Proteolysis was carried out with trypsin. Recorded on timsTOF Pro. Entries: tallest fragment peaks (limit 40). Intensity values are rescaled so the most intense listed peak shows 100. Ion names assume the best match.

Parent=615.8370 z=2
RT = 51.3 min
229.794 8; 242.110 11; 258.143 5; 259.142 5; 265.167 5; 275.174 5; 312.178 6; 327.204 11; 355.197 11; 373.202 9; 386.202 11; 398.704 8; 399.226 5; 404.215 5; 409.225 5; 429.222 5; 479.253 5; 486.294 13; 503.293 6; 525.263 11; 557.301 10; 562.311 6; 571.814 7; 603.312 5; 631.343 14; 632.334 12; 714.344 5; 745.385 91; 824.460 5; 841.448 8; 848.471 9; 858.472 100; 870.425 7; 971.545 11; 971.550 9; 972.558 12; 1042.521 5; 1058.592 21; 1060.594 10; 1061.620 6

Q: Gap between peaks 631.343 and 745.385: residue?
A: A residue mass of 114.043, that of asparagine (N), matches the observed gap of 114.042.

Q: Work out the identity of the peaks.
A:
- y(2), 275.174
- y(3), 404.215
- y(5), 631.343
- y(6), 745.385
- y(7), 858.472
- y(8), 971.550
- y(9), 1058.592
- b(5), 486.294
- y(2)-NH3, 258.143
- y(3)-H2O, 386.202
- y(7)-NH3, 841.448
- y(10)-NH3 2+, 571.814
- b(3)-H2O, 242.110
- b(4)-H2O, 355.197

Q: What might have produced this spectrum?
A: ATSLLNNLEQK - 99%